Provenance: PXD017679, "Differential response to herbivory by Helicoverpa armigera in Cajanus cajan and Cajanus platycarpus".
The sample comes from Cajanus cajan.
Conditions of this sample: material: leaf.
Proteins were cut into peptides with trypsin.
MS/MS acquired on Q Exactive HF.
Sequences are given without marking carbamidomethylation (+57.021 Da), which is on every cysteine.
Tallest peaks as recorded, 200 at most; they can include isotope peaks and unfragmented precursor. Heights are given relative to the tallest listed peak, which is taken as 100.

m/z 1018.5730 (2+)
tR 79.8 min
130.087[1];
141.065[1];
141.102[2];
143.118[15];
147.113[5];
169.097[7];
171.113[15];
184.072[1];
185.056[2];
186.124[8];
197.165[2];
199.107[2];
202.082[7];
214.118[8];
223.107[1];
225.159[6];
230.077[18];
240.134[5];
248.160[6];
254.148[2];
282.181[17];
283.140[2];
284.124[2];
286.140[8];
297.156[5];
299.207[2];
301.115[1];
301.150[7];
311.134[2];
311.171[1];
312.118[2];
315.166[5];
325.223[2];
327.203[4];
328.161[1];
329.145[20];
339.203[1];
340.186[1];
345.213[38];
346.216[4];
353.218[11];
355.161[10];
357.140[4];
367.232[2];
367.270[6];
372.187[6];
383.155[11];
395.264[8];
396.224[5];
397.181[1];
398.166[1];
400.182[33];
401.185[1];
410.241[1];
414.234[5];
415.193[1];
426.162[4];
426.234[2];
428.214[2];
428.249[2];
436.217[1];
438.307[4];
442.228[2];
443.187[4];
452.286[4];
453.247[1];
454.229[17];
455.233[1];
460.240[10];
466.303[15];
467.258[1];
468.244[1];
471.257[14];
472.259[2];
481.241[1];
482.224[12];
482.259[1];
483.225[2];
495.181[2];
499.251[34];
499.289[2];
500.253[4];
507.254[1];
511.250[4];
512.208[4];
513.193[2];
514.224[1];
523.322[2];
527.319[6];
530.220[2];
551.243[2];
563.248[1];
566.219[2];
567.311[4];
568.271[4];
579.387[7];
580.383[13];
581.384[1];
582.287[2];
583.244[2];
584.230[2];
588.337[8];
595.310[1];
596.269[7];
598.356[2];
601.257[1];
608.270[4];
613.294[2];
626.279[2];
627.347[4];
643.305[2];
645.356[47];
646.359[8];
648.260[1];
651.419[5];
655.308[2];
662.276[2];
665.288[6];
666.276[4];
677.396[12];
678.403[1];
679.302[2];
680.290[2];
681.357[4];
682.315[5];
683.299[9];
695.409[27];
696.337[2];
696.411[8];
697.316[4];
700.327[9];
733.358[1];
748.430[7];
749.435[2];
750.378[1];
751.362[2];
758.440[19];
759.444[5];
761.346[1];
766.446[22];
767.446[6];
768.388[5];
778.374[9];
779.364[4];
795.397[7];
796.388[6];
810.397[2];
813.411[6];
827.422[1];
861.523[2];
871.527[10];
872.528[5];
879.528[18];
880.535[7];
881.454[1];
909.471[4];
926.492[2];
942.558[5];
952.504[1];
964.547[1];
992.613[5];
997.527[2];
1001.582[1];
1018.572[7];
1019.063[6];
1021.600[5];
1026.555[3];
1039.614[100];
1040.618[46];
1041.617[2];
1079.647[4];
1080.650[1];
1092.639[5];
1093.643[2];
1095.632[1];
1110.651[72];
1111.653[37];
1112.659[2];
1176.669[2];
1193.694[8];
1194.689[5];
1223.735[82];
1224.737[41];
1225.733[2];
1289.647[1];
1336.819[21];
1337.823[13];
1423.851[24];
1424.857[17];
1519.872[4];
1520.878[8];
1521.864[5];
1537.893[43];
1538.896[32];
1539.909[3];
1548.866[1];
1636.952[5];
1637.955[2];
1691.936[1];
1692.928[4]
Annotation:
y1 147.11
y2 248.16
y3 345.21
y4 460.24
y5 588.34
y6 645.36
y7 758.44
y8 871.53
y9 942.56
y10 1039.61
y11 1110.65
y12 1223.74
y13 1336.82
y14 1423.85
y15 1537.89
y16 1636.95
b2 171.11
b3 286.14
b4 400.18
b5 499.25
b6 613.29
b7 700.33
b8 813.41
b9 926.49
b10 997.53
b17 1691.94
y1-NH3 130.09
y3-H2O 327.20
y4-H2O 442.23
y6-H2O 627.35
y10-H2O 1021.60
y11-H2O 1092.64
y15-H2O 1519.87
y15-NH3 1520.88
b4-NH3 383.16
b5-H2O 481.24
b5-NH3 482.22
b6-NH3 596.27
b7-H2O 682.32
b7-NH3 683.30
b8-H2O 795.40
b8-NH3 796.39
b9-NH3 909.47
a2 143.12
a4 372.19
a5 471.26
parent 2+ 1018.57
int(AP-CO) 141.10
int(AP) 169.10
int(NS-H2O) 184.07
int(GK) 186.12
int(PT) 199.11
int(NS) 202.08
int(NV) 214.12
int(DN) 230.08
int(APA) 240.13
int(IAP) 282.18
int(VNS-H2O) 283.14
int(NSI-H2O) 297.16
int(IGK) 299.21
int(VNS) 301.15
int(NSI) 315.17
int(NVN) 328.16
int(VDN) 329.15
int(IAPA) 353.22
int(IIAP) 395.26
int(VNSI) 414.23
int(NVNS) 415.19
int(VDNV) 428.21
int(NSII) 428.25
int(DNVN) 443.19
int(PALIG) 452.29
int(PALIGK) 580.38
y3 M+1 346.22
b4 M+1 401.19
a5 M+1 472.26
b5-NH3 M+1 483.23
b5 M+1 500.25
int(PALIGK) M+1 581.38
y6 M+1 646.36
y7 M+1 759.44
y8 M+1 872.53
y10 M+1 1040.62
y10 M+2 1041.62
y11-H2O M+1 1093.64
y11 M+1 1111.65
y11 M+2 1112.66
y12 M+1 1224.74
y12 M+2 1225.73
y13 M+1 1337.82
y14 M+1 1424.86
y15 M+1 1538.90
y15 M+2 1539.91
y16 M+1 1637.96
Best candidate: AVDNVNSIIAPALIGKDPTK
Probability: 99%
Not ruled out: none found
Modified residues: none
Formula: C90H154N24O29
Explained intensity: 74%
Backbone bonds with an ion: 18 of 19
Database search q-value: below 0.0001
Protein's organism: Cajanus cajan
Observed mass: 2035.131 Da
Residues whose order the peaks leave open: A1-V2